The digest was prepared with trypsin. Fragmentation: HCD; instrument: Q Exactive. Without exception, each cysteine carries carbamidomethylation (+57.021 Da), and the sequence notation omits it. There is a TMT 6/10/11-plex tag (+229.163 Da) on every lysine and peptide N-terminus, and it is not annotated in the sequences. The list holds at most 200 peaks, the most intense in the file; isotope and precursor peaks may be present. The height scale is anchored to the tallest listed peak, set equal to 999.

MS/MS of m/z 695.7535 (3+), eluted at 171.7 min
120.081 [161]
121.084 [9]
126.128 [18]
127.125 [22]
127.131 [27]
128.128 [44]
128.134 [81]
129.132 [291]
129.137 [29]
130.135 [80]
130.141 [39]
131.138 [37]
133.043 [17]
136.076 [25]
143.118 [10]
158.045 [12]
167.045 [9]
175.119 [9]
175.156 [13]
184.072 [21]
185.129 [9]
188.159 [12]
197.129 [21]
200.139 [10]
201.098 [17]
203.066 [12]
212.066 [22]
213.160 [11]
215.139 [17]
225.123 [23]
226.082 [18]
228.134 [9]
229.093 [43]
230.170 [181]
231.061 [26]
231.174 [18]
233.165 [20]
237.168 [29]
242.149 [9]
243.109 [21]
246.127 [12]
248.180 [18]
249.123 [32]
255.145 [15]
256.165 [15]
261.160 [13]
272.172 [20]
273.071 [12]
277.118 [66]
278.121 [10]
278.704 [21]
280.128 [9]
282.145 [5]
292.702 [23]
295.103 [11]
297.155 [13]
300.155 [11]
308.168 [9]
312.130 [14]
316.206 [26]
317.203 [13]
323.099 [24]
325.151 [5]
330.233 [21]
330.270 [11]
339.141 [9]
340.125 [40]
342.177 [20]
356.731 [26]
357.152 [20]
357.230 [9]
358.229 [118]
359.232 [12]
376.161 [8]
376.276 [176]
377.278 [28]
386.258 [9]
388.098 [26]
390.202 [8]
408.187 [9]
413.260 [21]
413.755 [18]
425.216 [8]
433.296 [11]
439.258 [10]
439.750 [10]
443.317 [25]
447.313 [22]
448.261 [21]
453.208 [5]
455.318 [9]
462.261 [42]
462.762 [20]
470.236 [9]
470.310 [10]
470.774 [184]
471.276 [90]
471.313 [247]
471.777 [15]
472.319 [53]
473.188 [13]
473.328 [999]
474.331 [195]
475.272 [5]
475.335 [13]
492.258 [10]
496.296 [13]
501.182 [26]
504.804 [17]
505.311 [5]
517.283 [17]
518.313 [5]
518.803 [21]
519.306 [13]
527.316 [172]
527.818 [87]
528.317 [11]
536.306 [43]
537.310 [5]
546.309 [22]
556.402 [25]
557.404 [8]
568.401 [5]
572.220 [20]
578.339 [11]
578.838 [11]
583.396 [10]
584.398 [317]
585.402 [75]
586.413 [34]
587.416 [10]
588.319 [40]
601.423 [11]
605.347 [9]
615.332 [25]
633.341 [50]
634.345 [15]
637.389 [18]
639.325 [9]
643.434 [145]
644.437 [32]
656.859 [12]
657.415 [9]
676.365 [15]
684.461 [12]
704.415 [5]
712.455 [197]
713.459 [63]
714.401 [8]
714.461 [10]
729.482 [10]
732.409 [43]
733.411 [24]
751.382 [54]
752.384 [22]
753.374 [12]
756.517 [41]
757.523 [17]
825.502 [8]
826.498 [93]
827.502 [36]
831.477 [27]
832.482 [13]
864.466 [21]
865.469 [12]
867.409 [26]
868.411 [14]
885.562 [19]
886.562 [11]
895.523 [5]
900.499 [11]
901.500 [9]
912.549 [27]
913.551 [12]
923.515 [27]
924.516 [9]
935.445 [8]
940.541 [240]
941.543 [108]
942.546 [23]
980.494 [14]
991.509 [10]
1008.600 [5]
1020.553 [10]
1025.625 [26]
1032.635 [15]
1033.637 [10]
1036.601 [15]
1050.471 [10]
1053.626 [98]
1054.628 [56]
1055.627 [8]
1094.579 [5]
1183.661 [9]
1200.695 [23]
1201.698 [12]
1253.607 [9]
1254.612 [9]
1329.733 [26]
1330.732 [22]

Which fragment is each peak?
y1+ +K 376.276 | y2+ +P 473.328 | y2++ 237.168 | y3+ +I 586.413 | y4+ +G 643.434 | y5+ +I 756.517 | y6+ +E 885.562 | y7+ +F 1032.635 | b1+ +Q 358.229 | b2+ +L 471.313 | b3+ +I 584.398 | b4+ +Q 712.455 | b5+ +N 826.498 | b6+ +N 940.541 | b7+ +L 1053.626 | b8+ +F 1200.695 | b9+ +E 1329.733 | y2-H2O+ 455.318 | y3-H2O+ 568.401 | b6-NH3+ 923.515 | b7-NH3+ 1036.601 | b8-NH3+ 1183.661 | a1+ 330.233 | a2+ 443.317 | a3+ 556.402 | a4+ 684.461 | a6+ 912.549 | a7+ 1025.625 | int NL-CO 200.139 | int NN-CO 201.098 | int NL 228.134 | int NN 229.093 | int LF-CO 233.165 | int IQ 242.149 | int QN 243.109 | int FE-CO 249.123 | int LF 261.160 | int FE 277.118 | int EIG-H2O 282.145 | int EIG 300.155 | int NNL 342.177 | int QNN 357.152 | int LFE 390.202 | int IQNN 470.236 | immonium F 120.081 | tag ion 230.170 | reporter ion 126.128 | reporter ion 127.125 | reporter ion 127.131 | reporter ion 128.128 | reporter ion 128.134 | reporter ion 129.132 | reporter ion 129.137 | reporter ion 130.135 | reporter ion 130.141 | reporter ion 131.138 | immonium F isotope 121.084 | tag ion isotope 231.174 | int FE isotope 278.121 | b1+ isotope 359.232 | y1+ isotope 377.278 | b2+ isotope 472.319 | y2+ isotope 474.331 | y2+ 2nd isotope 475.335 | a3+ isotope 557.404 | b3+ isotope 585.402 | y3+ isotope 587.416 | y4+ isotope 644.437 | b4+ isotope 713.459 | b4+ 2nd isotope 714.461 | y5+ isotope 757.523 | b5+ isotope 827.502 | y6+ isotope 886.562 | a6+ isotope 913.551 | b6-NH3+ isotope 924.516 | b6+ isotope 941.543 | b6+ 2nd isotope 942.546 | y7+ isotope 1033.637 | b7+ isotope 1054.628 | b7+ 2nd isotope 1055.627 | b8+ isotope 1201.698 | b9+ isotope 1330.732

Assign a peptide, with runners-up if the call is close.
QLIQNNLFEIGIPK
P(correct): 0.99

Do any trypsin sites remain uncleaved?
There are none.

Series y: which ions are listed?
y1, y2, y3, y4, y5, y6 and y7.

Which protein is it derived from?
Anoctamin-1 (ANO1, Q5XXA6), residues 672 to 685.